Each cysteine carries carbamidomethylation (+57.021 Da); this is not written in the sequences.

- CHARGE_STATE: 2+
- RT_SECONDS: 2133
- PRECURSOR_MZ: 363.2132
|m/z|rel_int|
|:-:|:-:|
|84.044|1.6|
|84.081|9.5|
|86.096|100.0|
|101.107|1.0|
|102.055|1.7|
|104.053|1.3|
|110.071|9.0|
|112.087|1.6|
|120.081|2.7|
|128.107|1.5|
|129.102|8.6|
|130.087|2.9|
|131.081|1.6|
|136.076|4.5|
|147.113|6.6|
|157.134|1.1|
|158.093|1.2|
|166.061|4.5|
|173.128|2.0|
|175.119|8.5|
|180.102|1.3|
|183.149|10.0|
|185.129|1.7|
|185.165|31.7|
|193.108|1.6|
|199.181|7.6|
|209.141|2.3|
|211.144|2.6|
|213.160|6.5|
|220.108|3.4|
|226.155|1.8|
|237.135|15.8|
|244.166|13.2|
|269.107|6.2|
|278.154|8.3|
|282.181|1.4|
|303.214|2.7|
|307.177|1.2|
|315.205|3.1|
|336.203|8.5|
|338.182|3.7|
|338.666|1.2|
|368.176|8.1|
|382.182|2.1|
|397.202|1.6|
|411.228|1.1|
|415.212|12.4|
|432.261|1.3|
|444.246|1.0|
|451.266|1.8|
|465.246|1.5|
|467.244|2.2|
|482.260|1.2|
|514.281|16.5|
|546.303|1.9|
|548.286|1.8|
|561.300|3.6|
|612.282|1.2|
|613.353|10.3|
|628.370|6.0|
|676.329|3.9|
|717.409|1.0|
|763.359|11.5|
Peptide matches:
- PLAEAPK - fairly high
Modifications: none | Explained intensity: 44% | Bond coverage: 6 of 6 | Cleavage: one end was not made by the enzyme
Ions assigned: 147.113: y1+ | 244.166: y2+ | 315.205: y3+ | 444.246: y4+ | 628.370: y6+ | 211.144: b2+ | 282.181: b3+ | 411.228: b4+ | 482.260: b5+ | 129.102: y1-H2O+ | 130.087: y1-NH3+ | 226.155: y2-H2O+ | 561.300: b6-H2O+ | 183.149: a2+ | 84.044: Imm-E-H2O | 84.081: Imm-K-NH3 | 86.096: Imm-L/I | 101.107: Imm-K | 102.055: Imm-E

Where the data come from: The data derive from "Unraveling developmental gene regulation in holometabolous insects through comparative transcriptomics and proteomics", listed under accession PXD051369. Organism(s): Bombyx mori. Cleaved with trypsin. Data were collected with HCD fragmentation on Orbitrap Exploris 480.